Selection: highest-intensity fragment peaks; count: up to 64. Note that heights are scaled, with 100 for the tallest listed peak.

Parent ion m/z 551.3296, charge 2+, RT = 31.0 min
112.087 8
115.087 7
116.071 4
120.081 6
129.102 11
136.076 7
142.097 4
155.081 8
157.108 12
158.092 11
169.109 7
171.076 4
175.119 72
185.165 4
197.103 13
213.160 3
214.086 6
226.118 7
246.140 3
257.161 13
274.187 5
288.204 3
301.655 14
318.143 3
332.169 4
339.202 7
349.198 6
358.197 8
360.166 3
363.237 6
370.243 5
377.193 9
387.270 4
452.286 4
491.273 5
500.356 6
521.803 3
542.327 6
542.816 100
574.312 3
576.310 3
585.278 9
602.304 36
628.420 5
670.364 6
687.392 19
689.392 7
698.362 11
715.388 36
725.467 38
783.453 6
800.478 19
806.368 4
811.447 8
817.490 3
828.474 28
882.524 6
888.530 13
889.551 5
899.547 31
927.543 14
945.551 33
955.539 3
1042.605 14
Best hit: RGYPQLLVR
Reliability: confident, 99%
Modifications: none
Elemental formula: C50H84N16O12
Monoisotopic mass: 1100.6455 Da
Intensity explained: 83%
Bond coverage: 8 of 8
Neutral mass: 1100.645 Da
Order taken from the database: none
Peaks accounted for:
  542.82 precursor-17^2
  175.12 y1
  725.47 y6
  715.39 b6
  602.30 b5
  945.55 y8
  899.55 a8
  828.47 b7
  687.39 a6
  800.48 a7
  301.66 b5^2
  927.54 b8
  257.16 y2-17
  888.53 y7
  197.10 b2-17
  157.11 y1-18
  698.36 b6-17
  158.09 y1-17
  377.19 b3
  585.28 b5-17
  358.20 b6^2
  811.45 b7-17
  112.09 immonium R-17
  136.08 immonium Y
  226.12 int. PQ
  339.20 int. PQL
  542.33 precursor-18^2
  363.24 y6^2
  500.36 y4
  349.20 a3
  274.19 y2
  628.42 y5
  370.24 y3-17
  387.27 y3
  452.29 int. PQLL
  185.17 int. LV-28
  318.14 int. GYP
  360.17 b3-17
  574.31 a5
  213.16 int. LV

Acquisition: Sample details: run type: standard. Fragmented by HCD. No biological sample was used; the peptides were synthesised.